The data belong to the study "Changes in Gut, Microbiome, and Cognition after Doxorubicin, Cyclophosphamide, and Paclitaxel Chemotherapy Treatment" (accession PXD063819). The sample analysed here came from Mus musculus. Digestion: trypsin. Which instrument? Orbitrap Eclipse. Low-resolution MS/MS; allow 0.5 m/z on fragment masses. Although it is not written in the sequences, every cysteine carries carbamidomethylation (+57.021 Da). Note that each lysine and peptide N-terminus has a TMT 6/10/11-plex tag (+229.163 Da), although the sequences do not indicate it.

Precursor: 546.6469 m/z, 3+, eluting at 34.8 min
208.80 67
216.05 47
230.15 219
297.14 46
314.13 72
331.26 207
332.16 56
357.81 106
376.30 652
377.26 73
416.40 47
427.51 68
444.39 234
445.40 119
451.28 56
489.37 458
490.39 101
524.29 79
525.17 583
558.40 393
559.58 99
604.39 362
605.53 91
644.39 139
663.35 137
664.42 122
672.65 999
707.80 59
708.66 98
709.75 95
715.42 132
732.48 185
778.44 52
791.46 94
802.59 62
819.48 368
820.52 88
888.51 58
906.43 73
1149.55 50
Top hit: TINNFSQDIK
Posterior probability: 99%
Elemental formula: C67[13C]8H122N16[15N]2O22
Theoretical neutral mass: 1636.9190 Da
Explained intensity: 54%
Bonds covered: 7 of 9
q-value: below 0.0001
Protein's organism: Mus musculus
Order not fixed by the main ion series: N4-S6
Matched peaks: 376.30 y1+; 489.37 y2+; 558.40 b3+; 819.48 y5+ or b5+; 604.39 y3+; 444.39 b2+; 331.26 b1+; 732.48 y4+; 644.39 a4+; 715.42 y4-NH3+; 490.39 y2+ iso1; 559.58 b3+ iso1; 791.46 a5+; 605.53 y3+ iso1; 377.26 y1+ iso1; 906.43 b6+; 888.51 b6-H2O+; 1149.55 b8+; 416.40 a2+